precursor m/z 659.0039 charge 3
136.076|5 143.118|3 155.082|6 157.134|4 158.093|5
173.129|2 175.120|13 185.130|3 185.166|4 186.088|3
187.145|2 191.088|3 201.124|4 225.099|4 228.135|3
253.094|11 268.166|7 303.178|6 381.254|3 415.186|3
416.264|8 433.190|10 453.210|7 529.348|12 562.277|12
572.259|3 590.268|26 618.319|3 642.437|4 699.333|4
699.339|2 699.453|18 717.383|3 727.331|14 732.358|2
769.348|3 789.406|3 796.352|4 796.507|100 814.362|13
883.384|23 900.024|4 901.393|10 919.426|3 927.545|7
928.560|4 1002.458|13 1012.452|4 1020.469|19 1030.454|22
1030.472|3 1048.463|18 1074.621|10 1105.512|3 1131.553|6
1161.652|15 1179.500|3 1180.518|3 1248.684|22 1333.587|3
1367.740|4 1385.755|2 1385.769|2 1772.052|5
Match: HDSLHHSSFMPGILLGAR
Confidence: almost certain, 99%
Modified residues: none
Theoretical neutral mass: 1973.9894 Da
Taxon: Streptomyces rimosus
Precursor neutral mass: 1973.990 Da
Stretches of unproven order: H1-D2, S3-L4, G16-A17
Marked peaks:
* 155.082 = internal-PG
* 158.093 = y1-NH3
* 173.129 = internal-SL-CO
* 175.120 = y1
* 201.124 = internal-SL
* 225.099 = a2
* 253.094 = b2
* 268.166 = internal-PGI
* 303.178 = y3
* 381.254 = internal-PGIL
* 416.264 = y4
* 433.190 = internal-FMPG
* 453.210 = b4
* 529.348 = y5
* 562.277 = a5
* 572.259 = b5-H2O
* 590.268 = b5
* 642.437 = y6
* 699.333 = a6
* 699.453 = y7
* 727.331 = b6
* 796.352 = b7-H2O
* 796.507 = y8
* 814.362 = b7
* 883.384 = b8-H2O
* 901.393 = b8
* 927.545 = y9
* 1020.469 = a9
* 1030.454 = b9-H2O
* 1048.463 = b9
* 1074.621 = y10
* 1161.652 = y11
* 1179.500 = b10
* 1248.684 = y12
* 1333.587 = b12
* 1367.740 = y13-H2O
* 1385.755 = y13

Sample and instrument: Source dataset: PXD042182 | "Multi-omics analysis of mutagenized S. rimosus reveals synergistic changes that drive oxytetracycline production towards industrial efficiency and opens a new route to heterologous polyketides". The sample derives from Streptomyces rimosus subsp. rimosus. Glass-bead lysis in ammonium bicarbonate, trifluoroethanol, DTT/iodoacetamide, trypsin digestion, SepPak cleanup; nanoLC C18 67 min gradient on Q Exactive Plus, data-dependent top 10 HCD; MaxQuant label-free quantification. Sample conditions: material: cells. The enzyme used for digestion was trypsin. Multiply charged fragments may be listed at their singly charged m/z, since the data were charge-deconvoluted.